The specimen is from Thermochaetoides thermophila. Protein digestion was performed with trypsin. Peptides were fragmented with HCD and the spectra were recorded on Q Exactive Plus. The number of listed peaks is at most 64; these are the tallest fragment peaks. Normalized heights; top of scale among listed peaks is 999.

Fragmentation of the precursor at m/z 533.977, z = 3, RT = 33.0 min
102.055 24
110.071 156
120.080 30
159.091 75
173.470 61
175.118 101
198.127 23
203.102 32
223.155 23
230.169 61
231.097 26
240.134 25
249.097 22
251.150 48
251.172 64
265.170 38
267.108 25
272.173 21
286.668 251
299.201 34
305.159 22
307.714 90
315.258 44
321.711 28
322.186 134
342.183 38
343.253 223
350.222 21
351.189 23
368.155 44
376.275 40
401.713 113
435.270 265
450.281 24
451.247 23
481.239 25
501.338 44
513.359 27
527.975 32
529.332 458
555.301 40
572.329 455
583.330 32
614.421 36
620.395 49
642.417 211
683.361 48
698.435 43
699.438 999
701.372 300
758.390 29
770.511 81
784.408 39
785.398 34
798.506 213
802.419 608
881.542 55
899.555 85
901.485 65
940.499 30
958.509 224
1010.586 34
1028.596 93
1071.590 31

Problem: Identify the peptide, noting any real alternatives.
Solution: (+229.16)-LWLGVTEHLFR (high, 99%)

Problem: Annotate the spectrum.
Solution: [(175.12, "y1 +R"), (322.19, "y2 +F"), (435.27, "y3 +L"), (572.33, "y4 +H"), (286.67, "y4++"), (701.37, "y5 +E"), (351.19, "y5++"), (802.42, "y6 +T"), (401.71, "y6++"), (901.49, "y7 +V"), (451.25, "y7++"), (958.51, "y8 +G"), (1071.59, "y9 +L"), (343.25, "b1 +(+229.16)-L"), (529.33, "b2 +W"), (642.42, "b3 +L"), (699.44, "b4 +G"), (798.51, "b5 +V"), (899.56, "b6 +T"), (1028.60, "b7 +E"), (583.33, "b8++ +H"), (305.16, "y2-NH3"), (555.30, "y4-NH3"), (683.36, "y5-H2O"), (342.18, "y5-H2O++"), (784.41, "y6-H2O"), (785.40, "y6-NH3"), (940.50, "y8-H2O"), (881.54, "b6-H2O"), (1010.59, "b7-H2O"), (315.26, "a1"), (501.34, "a2"), (614.42, "a3"), (770.51, "a5"), (527.98, "prec-H2O+++"), (203.10, "int TE-CO"), (223.16, "int HL-CO"), (231.10, "int TE"), (249.10, "int EH-H2O"), (251.15, "int HL"), (267.11, "int EH"), (368.16, "int TEH"), (481.24, "int TEHL"), (102.06, "Imm-E"), (110.07, "Imm-H"), (120.08, "Imm-F"), (159.09, "Imm-W"), (230.17, "tag ion")]

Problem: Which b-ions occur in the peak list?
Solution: b1, b2, b3, b4, b5, b6, b7 and b8.

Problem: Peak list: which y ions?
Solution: y1, y2, y3, y4, y5, y6, y7, y8 and y9.

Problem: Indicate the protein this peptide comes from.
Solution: Prephenate dehydrogenase [NADP(+)] (CTHT_0027030, G0S6V7, Chaetomium thermophilum), residues 368 to 378.